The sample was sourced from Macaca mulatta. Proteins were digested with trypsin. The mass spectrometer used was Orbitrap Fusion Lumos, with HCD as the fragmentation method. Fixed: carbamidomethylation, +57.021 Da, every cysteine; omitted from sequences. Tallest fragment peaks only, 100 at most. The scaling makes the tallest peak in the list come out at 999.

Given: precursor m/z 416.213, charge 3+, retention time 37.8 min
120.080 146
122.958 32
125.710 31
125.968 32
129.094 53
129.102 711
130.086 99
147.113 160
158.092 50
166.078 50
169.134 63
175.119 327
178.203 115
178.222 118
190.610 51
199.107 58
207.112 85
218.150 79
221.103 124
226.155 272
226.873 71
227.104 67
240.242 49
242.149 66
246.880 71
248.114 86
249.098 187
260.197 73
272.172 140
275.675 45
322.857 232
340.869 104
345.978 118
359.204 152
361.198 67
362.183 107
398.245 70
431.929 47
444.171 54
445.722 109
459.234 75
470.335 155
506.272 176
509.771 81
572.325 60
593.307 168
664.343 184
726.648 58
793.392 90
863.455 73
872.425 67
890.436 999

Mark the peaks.
imm F: 120.080
y1-NH3: 158.092
y1: 175.119
int(PE-CO): 199.107
int(PK): 226.155
int(PE): 227.104
y2: 272.172
y3: 359.204
b7-H2O(2+): 362.183
y8(2+): 445.722
y4: 506.272
y9(2+): 509.771
y5: 593.307
y6: 664.343
y7: 793.392
y8-H2O: 872.425
y8: 890.436

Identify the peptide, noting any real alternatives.
MPKPEASFSPR
Match confidence: 0.99

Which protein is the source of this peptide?
Inter-alpha-trypsin inhibitor heavy chain 4 (EGK_11564, G7ML30), residues 634 to 644; the same sequence is also encoded elsewhere (other genes: 1).

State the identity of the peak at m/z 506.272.
The ion observed at m/z 506.272 is y4. It represents the last 4 residues (FSPR), charge 1+.

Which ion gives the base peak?
You are looking at y8 at m/z 890.436, which corresponds to the last 8 residues (PEASFSPR), charge 1+.